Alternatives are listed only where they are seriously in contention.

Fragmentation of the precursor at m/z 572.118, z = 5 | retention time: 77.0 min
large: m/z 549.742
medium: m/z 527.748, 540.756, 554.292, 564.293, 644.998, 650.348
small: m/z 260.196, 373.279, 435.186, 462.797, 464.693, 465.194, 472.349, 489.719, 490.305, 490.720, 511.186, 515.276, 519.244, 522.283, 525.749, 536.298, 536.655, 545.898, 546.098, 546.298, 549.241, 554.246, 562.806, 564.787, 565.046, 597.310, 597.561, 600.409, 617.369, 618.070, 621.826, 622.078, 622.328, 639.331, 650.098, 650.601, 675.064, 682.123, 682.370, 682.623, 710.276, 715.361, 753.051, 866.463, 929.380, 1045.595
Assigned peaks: 260.20: y_2 +KL; 373.28: y_3 +I; 472.35: y_4 +V; 600.41: y_5 +Q; 462.80: y_8++ +PNL; 645.00: b_17+++; 715.36: b_19+++ +PN; 753.05: b_20+++ +L; 866.46: b_23+++ +QVI
Top hit: QAEKDFNLKEHPEIPGVPNLQVIKL - high, 90%
Mods: none
Calculated mass: 2855.5545 Da
Intensity explained: 11%
Bonds covered: 6 of 24
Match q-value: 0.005
Source protein: Plectin/eS10 N-terminal domain-containing protein (CHLRE_09g411100v5, A8J4Q3)
Position in protein: 22-46
Organism: Chlamydomonas reinhardtii
Residues the ladder does not order: Q1-V17, P18-N19, K24-L25

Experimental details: The sample material stems from Chlamydomonas reinhardtii. The digesting enzyme was chymotrypsin. The mass spectrometer used was Orbitrap Fusion Lumos, with CID as the fragmentation method.